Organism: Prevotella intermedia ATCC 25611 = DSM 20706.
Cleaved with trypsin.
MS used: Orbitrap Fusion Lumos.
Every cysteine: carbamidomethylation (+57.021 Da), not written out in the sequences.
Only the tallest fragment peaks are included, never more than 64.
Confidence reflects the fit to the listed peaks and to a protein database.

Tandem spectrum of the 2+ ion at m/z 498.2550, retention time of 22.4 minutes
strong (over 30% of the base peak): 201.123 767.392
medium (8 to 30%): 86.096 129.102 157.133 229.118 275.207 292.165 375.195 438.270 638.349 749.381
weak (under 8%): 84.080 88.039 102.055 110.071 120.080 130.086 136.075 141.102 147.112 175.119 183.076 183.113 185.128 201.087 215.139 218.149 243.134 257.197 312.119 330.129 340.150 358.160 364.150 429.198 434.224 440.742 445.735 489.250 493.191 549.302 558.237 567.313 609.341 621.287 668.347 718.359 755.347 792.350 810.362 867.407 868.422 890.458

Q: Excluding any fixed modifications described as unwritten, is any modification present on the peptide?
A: No modification to report.

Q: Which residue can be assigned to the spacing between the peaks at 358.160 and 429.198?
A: Subtraction gives 71.038, which matches the residue mass of alanine (A) (71.037).

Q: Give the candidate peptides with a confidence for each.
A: DLEAEYKK
Confidence: 99%

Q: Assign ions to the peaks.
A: K-NH3 immonium at 84.080 | L/I immonium at 86.096 | a1 at 88.039 | E immonium at 102.055 | y1-H2O at 129.102 | y1-NH3 at 130.086 | Y immonium at 136.075 | y1 at 147.112 | int EA-H2O at 183.076 | int EA at 201.087 | a2 at 201.123 | int LE-CO at 215.139 | b2 at 229.118 | int LE at 243.134 | y2-H2O at 257.197 | y2 at 275.207 | int YK at 292.165 | int EAE-H2O at 312.119 | int EAE at 330.129 | b3-H2O at 340.150 | b3 at 358.160 | int AEY at 364.150 | y6-H2O 2+ at 375.195 | b4 at 429.198 | y3 at 438.270 | y7 2+ at 440.742 | p-H2O 2+ at 489.250 | int EAEY at 493.191 | y4-H2O at 549.302 | b5 at 558.237 | y4 at 567.313 | y5 at 638.349 | y6-H2O at 749.381 | y6 at 767.392